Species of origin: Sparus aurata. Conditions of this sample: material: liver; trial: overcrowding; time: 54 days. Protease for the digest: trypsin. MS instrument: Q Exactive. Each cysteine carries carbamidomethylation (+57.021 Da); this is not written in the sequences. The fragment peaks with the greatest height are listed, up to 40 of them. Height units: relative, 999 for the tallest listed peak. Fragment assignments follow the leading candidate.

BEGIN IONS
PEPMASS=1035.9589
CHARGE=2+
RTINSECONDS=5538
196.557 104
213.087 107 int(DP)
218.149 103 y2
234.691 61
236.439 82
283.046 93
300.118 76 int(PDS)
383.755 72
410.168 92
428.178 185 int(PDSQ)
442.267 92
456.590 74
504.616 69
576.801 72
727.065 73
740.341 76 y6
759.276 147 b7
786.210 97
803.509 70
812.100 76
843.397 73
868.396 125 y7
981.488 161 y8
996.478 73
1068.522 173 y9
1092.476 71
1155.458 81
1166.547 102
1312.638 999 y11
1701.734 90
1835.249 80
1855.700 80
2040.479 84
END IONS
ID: DTDPDSQPFSLQETYEAK
Chance of being right: 0.90
Theoretical neutral mass: 2069.9066 Da; Intensity explained: 54%; Cleavages seen: 6 of 17; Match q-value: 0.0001; From protein: Septin (SEPTIN8, A0A671YAC4); Location: 312-329; Species: Sparus aurata; Measured neutral mass: 2069.903 Da; Stretches of unproven order: D1-Q7, P8-F9, E13-E16, A17-K18